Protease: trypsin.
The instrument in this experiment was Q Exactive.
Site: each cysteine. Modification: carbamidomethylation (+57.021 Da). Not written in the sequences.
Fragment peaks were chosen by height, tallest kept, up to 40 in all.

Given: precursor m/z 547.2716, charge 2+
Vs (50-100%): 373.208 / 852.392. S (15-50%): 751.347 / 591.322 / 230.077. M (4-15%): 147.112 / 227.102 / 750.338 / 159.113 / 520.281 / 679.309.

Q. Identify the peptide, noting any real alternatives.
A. {"AGLTCAFPEK": "99%"}

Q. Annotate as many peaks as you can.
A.
147.112: y1
227.102: internal-PE
373.208: y3
520.281: y4
591.322: y5
751.347: y6
852.392: y7

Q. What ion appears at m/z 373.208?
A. Ion y3 is the peak at m/z 373.208: the last 3 residues (PEK), charge 1+.

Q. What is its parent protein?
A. Trophoblast glycoprotein (TPBG, A0A8I3N4I3), residues 452 to 461 (not unique: other genes encoding it, 1).

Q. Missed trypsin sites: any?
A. No.